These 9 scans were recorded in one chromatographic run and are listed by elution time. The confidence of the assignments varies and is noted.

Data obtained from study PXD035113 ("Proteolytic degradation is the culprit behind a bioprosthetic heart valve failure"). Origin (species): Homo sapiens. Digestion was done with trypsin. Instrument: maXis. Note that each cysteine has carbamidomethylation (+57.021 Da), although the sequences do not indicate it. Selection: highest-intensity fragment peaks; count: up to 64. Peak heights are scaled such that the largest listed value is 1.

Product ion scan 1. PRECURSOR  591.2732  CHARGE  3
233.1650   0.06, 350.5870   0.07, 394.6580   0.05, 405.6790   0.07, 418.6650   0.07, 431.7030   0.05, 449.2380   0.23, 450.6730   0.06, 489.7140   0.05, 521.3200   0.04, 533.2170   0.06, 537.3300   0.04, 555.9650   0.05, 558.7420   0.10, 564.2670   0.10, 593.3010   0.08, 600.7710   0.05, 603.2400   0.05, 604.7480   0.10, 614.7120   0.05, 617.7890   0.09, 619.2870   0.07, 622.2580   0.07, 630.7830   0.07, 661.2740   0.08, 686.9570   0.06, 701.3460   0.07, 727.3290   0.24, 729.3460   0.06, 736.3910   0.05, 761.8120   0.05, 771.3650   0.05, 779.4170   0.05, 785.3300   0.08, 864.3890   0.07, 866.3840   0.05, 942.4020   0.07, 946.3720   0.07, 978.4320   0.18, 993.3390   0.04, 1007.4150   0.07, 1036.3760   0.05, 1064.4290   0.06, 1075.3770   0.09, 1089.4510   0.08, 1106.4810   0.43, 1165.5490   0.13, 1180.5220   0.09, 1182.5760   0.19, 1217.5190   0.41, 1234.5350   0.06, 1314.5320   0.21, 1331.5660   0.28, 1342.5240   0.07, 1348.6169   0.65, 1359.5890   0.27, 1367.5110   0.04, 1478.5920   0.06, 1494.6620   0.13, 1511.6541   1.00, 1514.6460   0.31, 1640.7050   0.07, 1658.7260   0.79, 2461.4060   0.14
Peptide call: IFYNQQNHYDGSTGK [99%]
Chemical formula: C78H110N22O26; Matched intensity: 47%; Backbone bonds with an ion: 9 of 14
Fragment ions: y13 at 1511.6541, y14 at 1658.7260, y10 at 1106.4810, y11-NH3 at 1217.5190, y12-NH3 at 1331.5660, y7 at 727.3290, y5 at 449.2380, y9 at 978.4320, y6 at 564.2670, y10-NH3 at 1089.4510, y8 at 864.3890, y14-H2O at 1640.7050, a2 at 233.1650, y11 at 1234.5350, y9++ at 489.7140

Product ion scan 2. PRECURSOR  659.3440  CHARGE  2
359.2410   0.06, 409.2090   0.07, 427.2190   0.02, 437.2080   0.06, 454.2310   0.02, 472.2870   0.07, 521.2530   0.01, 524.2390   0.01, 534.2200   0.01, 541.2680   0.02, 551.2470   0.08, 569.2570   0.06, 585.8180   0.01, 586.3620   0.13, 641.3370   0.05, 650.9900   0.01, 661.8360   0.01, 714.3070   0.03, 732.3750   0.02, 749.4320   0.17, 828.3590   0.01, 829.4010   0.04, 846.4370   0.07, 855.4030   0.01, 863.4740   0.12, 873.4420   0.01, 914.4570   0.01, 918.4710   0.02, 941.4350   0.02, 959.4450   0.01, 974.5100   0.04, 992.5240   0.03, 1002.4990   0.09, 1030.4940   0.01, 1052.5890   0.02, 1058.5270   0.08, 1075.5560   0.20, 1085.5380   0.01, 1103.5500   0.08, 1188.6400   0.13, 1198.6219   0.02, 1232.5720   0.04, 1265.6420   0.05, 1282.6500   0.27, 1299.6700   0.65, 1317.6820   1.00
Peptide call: EITGWDEKALR [90%]
Chemical formula: C58H92N16O19; Matched intensity: 40%; Backbone bonds with an ion: 5 of 10
Fragment ions: precursor at 1317.6820, y9 at 1075.5560, y10 at 1188.6400, y9-NH3 at 1058.5270, y3 at 359.2410, y8 at 974.5100, b8-H2O at 941.4350, b9 at 1030.4940, y10-H2O++ at 585.8180, b8 at 959.4450

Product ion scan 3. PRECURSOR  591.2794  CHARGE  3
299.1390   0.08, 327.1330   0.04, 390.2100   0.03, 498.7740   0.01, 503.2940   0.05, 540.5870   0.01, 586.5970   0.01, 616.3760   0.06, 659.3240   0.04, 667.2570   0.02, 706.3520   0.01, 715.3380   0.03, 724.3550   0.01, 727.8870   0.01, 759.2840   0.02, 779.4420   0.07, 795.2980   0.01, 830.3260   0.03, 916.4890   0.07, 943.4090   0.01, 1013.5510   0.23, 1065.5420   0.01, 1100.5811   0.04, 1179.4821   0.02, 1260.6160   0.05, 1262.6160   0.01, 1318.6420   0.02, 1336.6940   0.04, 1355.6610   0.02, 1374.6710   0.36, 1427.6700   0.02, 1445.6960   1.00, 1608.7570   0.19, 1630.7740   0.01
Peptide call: YYAGGCSPHYILNTR [99%]
Chemical formula: C79H114N22O23S; Matched intensity: 89%; Backbone bonds with an ion: 12 of 14
Fragment ions: y13 at 1445.6960, y12 at 1374.6710, y8 at 1013.5510, y14 at 1608.7570, a2 at 299.1390, y7 at 916.4890, y6 at 779.4420, y5 at 616.3760, y4 at 503.2940, y10 at 1260.6160, y9 at 1100.5811, b2 at 327.1330, y11++ at 659.3240, y3 at 390.2100, y13-H2O at 1427.6700, b7 at 759.2840, y8-NH3++ at 498.7740

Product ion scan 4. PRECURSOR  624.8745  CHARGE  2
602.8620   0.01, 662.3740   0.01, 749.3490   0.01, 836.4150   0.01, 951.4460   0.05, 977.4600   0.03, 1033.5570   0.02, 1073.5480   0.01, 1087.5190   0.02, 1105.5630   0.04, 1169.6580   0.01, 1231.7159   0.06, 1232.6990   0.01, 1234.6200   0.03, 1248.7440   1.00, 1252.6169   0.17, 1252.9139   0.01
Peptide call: RVSYVGLVTVR [60%]
Fragment ions: precursor at 1248.7440, b6 at 662.3740

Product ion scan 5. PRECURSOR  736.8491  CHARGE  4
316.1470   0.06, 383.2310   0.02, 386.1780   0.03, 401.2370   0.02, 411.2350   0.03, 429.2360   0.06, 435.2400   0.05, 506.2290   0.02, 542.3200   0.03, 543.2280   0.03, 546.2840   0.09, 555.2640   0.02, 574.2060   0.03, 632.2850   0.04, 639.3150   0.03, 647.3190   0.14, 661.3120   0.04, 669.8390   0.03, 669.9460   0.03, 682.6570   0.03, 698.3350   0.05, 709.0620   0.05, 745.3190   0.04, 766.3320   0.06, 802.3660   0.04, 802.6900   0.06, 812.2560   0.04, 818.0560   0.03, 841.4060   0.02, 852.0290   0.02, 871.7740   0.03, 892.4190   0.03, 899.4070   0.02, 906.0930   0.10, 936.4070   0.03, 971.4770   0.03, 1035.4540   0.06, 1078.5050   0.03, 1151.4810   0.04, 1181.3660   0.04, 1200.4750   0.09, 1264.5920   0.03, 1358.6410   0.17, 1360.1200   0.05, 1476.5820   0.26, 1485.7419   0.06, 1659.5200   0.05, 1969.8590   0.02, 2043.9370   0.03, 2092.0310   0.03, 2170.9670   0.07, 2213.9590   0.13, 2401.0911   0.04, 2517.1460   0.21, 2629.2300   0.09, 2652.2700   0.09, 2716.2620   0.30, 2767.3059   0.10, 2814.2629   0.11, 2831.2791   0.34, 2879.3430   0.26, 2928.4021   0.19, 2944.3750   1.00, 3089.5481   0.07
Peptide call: IDSLLENDRQQTHMLDVM[Oxidation]QDHFSR [99%]
Chemical formula: C122H194N38O43S2; Matched intensity: 54%; Backbone bonds with an ion: 12 of 23
Fragment ions: precursor at 2944.3750, y23 at 2831.2791, y22 at 2716.2620, y22++ at 1358.6410, y23-NH3 at 2814.2629, y23-CH4SO at 2767.3059, y22+++ at 906.0930, y22-CH4SO at 2652.2700, y4 at 546.2840, y21 at 2629.2300, y8 at 1035.4540, y12++ at 766.3320, b4 at 429.2360, b3 at 316.1470, b12-H2O++ at 698.3350, y5 at 661.3120, y10++ at 632.2850, y7 at 936.4070, b18-CH4SO at 2092.0310, b18++ at 1078.5050, b5 at 542.3200, y8-CH4SO at 971.4770, y6-H2O++ at 386.1780, b14++ at 841.4060

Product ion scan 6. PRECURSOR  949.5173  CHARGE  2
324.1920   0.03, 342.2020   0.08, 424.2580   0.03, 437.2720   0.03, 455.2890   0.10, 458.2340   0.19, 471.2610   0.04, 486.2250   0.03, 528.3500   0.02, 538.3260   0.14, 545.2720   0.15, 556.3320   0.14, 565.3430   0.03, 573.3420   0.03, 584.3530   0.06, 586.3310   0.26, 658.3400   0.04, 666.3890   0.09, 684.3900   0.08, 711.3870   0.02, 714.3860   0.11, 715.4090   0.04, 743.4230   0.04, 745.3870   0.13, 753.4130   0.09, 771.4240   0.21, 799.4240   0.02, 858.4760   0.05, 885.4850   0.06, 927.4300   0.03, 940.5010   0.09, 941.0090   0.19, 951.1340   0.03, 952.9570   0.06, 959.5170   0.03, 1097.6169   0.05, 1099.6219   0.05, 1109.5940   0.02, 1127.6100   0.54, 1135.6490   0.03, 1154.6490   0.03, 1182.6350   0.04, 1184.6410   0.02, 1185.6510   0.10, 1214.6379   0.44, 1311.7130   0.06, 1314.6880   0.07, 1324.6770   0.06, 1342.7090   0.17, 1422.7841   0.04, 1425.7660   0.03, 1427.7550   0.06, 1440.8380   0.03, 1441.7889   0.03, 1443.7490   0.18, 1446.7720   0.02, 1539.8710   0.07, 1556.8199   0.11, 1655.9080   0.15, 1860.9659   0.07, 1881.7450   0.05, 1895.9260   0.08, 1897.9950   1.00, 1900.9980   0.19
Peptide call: LEQSTIVKERGTVYFK [90%]
Chemical formula: C86H140N22O26; Matched intensity: 26%; Backbone bonds with an ion: 6 of 15
Fragment ions: y9 at 1127.6100, b7 at 771.4240, precursor-NH3++ at 941.0090, b12 at 1342.7090, y14 at 1655.9080, y6 at 714.3860, b7-H2O at 753.4130, precursor-H2O++ at 940.5010, y12-H2O at 1422.7841, a7 at 743.4230, y12 at 1440.8380, b13 at 1441.7889, y9-H2O at 1109.5940, b10 at 1184.6410

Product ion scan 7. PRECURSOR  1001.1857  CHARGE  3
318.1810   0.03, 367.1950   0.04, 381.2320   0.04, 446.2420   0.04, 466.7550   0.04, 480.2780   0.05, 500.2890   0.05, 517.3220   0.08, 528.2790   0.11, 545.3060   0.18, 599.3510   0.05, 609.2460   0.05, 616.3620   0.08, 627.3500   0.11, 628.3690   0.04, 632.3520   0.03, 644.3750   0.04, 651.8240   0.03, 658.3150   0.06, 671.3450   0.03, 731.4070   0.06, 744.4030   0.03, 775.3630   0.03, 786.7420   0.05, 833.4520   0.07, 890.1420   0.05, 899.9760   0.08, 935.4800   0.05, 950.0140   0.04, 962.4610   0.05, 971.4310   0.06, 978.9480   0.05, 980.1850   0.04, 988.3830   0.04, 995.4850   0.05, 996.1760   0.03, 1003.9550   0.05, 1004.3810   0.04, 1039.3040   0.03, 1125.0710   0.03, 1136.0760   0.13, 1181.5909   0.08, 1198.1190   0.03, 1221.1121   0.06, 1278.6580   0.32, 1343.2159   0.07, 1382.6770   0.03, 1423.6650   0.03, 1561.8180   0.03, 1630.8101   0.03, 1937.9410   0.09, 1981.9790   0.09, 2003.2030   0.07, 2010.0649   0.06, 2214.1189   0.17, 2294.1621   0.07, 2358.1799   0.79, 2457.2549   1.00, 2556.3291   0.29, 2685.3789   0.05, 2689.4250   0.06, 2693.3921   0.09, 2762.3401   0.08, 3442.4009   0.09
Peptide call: GLFQVVSGGM[Oxidation]VLQLQQGDQVWVEKDPK [90%]
Chemical formula: C134H213N35O41S; Matched intensity: 57%; Backbone bonds with an ion: 7 of 26
Fragment ions: y22 at 2457.2549, y21 at 2358.1799, y23++ at 1278.6580, y23 at 2556.3291, b5 at 545.3060, y19 at 2214.1189, y20++ at 1136.0760, b5-NH3 at 528.2790, b6-NH3 at 627.3500, y21-CH4SO at 2294.1621, y17 at 2010.0649, b7 at 731.4070, b6 at 644.3750, b4 at 446.2420, b3 at 318.1810

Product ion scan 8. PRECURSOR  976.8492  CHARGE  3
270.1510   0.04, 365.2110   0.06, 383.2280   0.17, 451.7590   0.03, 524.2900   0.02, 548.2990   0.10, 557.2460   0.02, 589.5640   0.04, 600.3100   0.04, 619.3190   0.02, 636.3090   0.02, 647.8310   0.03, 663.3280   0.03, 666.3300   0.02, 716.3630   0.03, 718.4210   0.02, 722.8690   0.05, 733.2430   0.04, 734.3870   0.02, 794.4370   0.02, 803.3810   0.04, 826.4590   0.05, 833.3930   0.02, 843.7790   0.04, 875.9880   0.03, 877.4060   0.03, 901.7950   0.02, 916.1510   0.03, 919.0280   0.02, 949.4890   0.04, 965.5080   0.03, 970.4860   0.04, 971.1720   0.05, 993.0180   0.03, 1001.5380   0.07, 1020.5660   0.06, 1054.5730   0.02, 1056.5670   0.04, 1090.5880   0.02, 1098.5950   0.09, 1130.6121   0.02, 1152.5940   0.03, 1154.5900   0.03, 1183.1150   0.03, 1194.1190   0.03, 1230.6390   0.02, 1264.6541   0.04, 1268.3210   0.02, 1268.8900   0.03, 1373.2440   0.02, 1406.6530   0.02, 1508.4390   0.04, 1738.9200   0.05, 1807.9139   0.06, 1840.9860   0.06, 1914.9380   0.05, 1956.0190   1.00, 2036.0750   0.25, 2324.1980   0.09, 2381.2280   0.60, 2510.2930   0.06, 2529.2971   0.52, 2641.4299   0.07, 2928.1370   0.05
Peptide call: SVTLFGESAGAASVSLHLLSPGSHSLFTR [90%]
Chemical formula: C130H206N36O41; Matched intensity: 25%; Backbone bonds with an ion: 7 of 28
Fragment ions: y24 at 2381.2280, b4-H2O at 383.2280, y23 at 2324.1980, y25-H2O at 2510.2930, b19 at 1840.9860, precursor-NH3+++ at 971.1720, y15++ at 826.4590, y25++ at 1264.6541, y16++ at 875.9880, b7-H2O at 716.3630, y21++ at 1054.5730

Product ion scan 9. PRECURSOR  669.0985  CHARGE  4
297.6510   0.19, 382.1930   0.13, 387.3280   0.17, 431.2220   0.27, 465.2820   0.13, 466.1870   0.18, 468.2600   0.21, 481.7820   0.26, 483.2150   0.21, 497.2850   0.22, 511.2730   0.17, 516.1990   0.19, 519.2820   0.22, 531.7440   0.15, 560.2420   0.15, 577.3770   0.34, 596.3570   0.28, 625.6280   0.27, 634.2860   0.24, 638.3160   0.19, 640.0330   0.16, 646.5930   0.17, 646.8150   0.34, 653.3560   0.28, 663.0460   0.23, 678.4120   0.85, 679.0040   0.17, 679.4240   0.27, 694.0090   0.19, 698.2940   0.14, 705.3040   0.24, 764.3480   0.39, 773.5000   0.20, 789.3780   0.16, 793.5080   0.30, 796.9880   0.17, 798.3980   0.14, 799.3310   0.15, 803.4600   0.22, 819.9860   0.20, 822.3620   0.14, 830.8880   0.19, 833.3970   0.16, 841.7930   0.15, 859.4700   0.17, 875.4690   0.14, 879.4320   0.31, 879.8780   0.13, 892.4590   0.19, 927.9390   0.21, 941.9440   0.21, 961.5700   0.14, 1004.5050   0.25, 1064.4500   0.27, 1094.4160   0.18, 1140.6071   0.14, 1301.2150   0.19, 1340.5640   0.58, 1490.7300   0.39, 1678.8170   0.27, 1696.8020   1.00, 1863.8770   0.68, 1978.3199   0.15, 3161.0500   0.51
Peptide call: KADGSYAAWLSRDSSTWLTAFVLK [60%]
Fragment ions: b16 at 1696.8020, y6 at 678.4120, b8 at 764.3480, b14-H2O at 1490.7300, y5 at 577.3770, b17++ at 941.9440, y7-H2O at 773.5000, b15-H2O++ at 789.3780